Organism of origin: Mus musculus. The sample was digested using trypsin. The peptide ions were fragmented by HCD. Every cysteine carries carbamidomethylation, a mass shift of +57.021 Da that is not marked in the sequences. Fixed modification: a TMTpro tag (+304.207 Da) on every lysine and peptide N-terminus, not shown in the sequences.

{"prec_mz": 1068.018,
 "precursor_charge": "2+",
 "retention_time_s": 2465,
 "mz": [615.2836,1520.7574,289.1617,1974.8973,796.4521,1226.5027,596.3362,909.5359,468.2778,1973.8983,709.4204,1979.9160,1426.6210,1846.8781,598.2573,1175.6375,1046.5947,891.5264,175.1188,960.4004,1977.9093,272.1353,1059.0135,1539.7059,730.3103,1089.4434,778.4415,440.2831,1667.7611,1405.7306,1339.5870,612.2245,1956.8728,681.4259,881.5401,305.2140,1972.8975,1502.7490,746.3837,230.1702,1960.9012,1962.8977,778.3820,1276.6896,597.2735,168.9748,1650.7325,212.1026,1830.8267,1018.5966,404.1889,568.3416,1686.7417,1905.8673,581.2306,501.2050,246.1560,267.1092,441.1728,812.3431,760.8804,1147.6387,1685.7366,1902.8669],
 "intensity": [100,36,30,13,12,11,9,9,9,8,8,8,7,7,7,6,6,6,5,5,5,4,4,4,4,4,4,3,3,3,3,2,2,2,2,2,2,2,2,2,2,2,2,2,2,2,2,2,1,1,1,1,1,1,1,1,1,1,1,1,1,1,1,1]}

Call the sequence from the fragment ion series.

The precursor at m/z 1068.018, charge 2+, has a neutral mass of 2134.021 Da.

y ladder as read from the C-terminus, with water plus a proton (19.018) as the base:
y1 175.1188: +156.1010 = R
y2 289.1617: +114.0429 = N
y3 404.1889: +115.0272 = D
y5 615.2836: +211.0947 = tentatively N + P, order unknown
y6 730.3103: +115.0267 = D
y8 960.4004: +230.0901 = tentatively E + T, or M + V, order unknown
y9 1089.4434: +129.0430 = E
y10 1226.5027: +137.0593 = H
y11 1339.5870: +113.0843 = L/I
y12 1426.6210: +87.0340 = S
y13 1539.7059: +113.0849 = L/I
y14 1667.7611: +128.0552 = Q
Delta (MH+ - last y): 467.27 = Y with the terminal +304.21

b series read N-terminus first; origin at a proton (1.007):
b1 468.2778: +467.2705 = Y with the terminal +304.21
b2 596.3362: +128.0584 = Q
b3 709.4204: +113.0842 = L/I
b4 796.4521: +87.0317 = S
b5 909.5359: +113.0838 = L/I
b6 1046.5947: +137.0588 = H
b7 1175.6375: +129.0428 = E
b8 1276.6896: +101.0521 = T
b9 1405.7306: +129.0410 = E
b10 1520.7574: +115.0268 = D
b? 1846.8781: +326.1207 = a gap consistent with Y + Y
Last b -> MH+ - H2O (whole peptide): 270.14 = tentatively N + R, order unknown

That gives YQLSLHETED[211.0947 Da]DNR; these steps do not settle the rest. Mass does not tell L from I, so L stands for either.

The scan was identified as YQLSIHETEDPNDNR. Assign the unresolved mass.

211.0947: PN, 211.096 by calculation
Total: 2134.025 Da calculated, 2134.021 Da from the precursor.

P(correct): 0.99
Ions assigned: 175.1188 = y1, 212.1026 = int(PN), 267.1092 = int(HE), 272.1353 = y2-17, 289.1617 = y2, 305.2140 = whole tag, 404.1889 = y3, 440.2831 = a1, 441.1728 = int(PNDN), 468.2778 = b1, 501.2050 = y4-17, 568.3416 = a2, 596.3362 = b2, 597.2735 = y5-18, 598.2573 = y5-17, 615.2836 = y5, 681.4259 = a3, 709.4204 = b3, 730.3103 = y6, 760.8804 = b10^2, 778.4415 = b4-18, 796.4521 = b4, 881.5401 = a5, 891.5264 = b5-18, 909.5359 = b5, 960.4004 = y8, 1018.5966 = a6, 1046.5947 = b6, 1059.0135 = p-18^2, 1089.4434 = y9, 1147.6387 = a7, 1175.6375 = b7, 1226.5027 = y10, 1276.6896 = b8, 1339.5870 = y11, 1405.7306 = b9, 1426.6210 = y12, 1502.7490 = b10-18, 1520.7574 = b10, 1539.7059 = y13, 1650.7325 = y14-17, 1667.7611 = y14, 1846.8781 = b13